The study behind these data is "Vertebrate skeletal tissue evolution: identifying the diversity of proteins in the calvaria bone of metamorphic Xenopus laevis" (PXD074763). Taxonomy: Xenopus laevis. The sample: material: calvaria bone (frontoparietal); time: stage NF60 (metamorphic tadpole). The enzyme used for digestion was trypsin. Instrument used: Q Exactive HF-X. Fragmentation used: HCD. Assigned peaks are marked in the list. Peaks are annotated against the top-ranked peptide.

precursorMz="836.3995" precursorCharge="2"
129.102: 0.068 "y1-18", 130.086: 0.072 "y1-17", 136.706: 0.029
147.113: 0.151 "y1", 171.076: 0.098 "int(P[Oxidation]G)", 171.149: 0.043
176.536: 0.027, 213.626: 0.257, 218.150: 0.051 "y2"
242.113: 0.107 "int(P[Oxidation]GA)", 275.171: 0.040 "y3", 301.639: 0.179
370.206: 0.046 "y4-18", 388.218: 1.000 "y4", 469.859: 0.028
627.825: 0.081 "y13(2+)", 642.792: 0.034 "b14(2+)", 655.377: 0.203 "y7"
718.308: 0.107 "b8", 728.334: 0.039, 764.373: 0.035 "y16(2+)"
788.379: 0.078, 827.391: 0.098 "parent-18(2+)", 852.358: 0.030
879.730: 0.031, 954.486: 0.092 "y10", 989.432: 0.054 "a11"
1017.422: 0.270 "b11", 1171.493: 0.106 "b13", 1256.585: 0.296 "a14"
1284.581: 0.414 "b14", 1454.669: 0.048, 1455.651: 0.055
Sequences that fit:
  GSSGESGRP[Oxidation]GEPGLP[Oxidation]GAK | medium
Measured neutral mass: 1670.784 Da